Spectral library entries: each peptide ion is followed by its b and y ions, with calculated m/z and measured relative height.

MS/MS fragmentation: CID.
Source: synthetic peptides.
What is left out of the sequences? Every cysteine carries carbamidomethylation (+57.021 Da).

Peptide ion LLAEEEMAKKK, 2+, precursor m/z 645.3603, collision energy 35
(227.175, 18) "b2"
(275.208, 40) "y2"
(298.213, 8) "b3"
(303.194, 2) "y5++"
(367.715, 3) "y6++"
(403.303, 11) "y3"
(427.255, 5) "b4"
(432.236, 3) "y7++"
(474.340, 14) "y4"
(496.758, 4) "y8++"
(508.260, 1) "b9++"
(532.276, 100) "y9++"
(556.298, 12) "b5"
(572.308, 10) "b10++"
(588.818, 55) "y10++"
(605.380, 25) "y5"
(685.340, 11) "b6"
(734.423, 28) "y6"
(816.381, 10) "b7"
(863.466, 36) "y7"
(887.418, 23) "b8"
(992.508, 24) "y8"
(1015.513, 91) "b9"
(1063.545, 76) "y9"
(1143.608, 77) "b10"
(1176.629, 1) "y10"

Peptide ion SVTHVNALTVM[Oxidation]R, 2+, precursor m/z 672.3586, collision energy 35
(288.155, 2) "b3"
(322.154, 4) "y2"
(421.223, 7) "y3"
(425.214, 21) "b4"
(522.270, 24) "y4"
(524.283, 43) "b5"
(528.785, 51) "y9++"
(579.308, 84) "y10++"
(628.843, 2) "y11++"
(635.354, 18) "y5"
(638.326, 12) "b6"
(706.392, 17) "y6"
(709.363, 12) "b7"
(820.435, 100) "y7"
(822.447, 18) "b8"
(919.503, 47) "y8"
(923.495, 4) "b9"
(1022.563, 3) "b10"
(1056.562, 8) "y9"
(1157.609, 5) "y10"
(1169.598, 3) "b11"

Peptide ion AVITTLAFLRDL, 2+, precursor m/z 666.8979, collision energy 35
(247.129, 25) "y2"
(284.197, 4) "b3"
(367.713, 2) "y6++"
(385.245, 8) "b4"
(403.230, 52) "y3"
(486.292, 7) "b5"
(516.314, 32) "y4"
(543.837, 86) "b10++"
(581.845, 22) "y10++"
(599.376, 27) "b6"
(601.351, 100) "b11++"
(670.413, 5) "b7"
(734.420, 56) "y6"
(817.482, 23) "b8"
(847.504, 18) "y7"
(930.566, 38) "b9"
(948.551, 9) "y8"
(1049.599, 12) "y9"
(1086.667, 100) "b10"
(1162.683, 5) "y10"
(1201.694, 28) "b11"

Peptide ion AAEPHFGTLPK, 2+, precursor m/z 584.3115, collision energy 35
(244.166, 12) "y2"
(272.124, 3) "b3"
(357.250, 2) "y3"
(400.227, 15) "y7++"
(448.753, 100) "y8++"
(458.297, 1) "y4"
(462.732, 1) "b9++"
(506.236, 4) "b5"
(513.274, 7) "y9++"
(515.319, 9) "y5"
(548.793, 5) "y10++"
(653.304, 7) "b6"
(662.387, 15) "y6"
(710.326, 1) "b7"
(799.446, 4) "y7"
(811.373, 3) "b8"
(896.499, 47) "y8"
(924.457, 16) "b9"
(1025.542, 3) "y9"